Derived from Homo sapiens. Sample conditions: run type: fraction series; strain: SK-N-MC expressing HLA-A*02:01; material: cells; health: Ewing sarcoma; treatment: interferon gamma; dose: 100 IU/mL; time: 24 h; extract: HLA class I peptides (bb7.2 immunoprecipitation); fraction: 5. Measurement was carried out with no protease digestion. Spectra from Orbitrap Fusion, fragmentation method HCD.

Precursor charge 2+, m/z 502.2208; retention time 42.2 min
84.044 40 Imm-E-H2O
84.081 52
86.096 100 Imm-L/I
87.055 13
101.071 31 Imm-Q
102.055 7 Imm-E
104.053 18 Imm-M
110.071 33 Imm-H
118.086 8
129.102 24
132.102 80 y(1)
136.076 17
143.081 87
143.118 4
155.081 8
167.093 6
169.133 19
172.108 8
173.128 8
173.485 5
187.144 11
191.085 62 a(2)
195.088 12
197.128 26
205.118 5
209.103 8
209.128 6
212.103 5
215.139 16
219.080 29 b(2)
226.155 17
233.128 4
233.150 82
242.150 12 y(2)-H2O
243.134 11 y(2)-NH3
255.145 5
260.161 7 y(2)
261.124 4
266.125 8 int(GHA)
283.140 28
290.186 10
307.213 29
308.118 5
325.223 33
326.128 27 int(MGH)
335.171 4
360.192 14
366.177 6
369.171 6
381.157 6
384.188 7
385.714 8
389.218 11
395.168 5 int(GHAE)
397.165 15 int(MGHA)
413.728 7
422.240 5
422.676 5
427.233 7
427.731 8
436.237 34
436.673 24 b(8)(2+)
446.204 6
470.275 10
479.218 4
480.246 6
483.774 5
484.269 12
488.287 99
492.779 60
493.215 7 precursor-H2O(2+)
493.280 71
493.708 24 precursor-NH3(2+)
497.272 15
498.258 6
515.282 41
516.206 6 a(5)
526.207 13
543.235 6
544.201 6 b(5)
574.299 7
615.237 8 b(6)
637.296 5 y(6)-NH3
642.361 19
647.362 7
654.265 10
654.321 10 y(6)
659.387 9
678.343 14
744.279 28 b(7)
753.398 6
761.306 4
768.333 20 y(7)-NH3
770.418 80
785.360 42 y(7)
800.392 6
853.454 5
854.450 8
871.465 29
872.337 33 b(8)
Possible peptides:
1. SMMGHAEQL	almost certain, 99%
Mods: none
Elemental formula: C40H66N12O14S2
Monoisotopic mass: 1002.4263 Da
Precursor error: +0.8 ppm
Taxon: Homo sapiens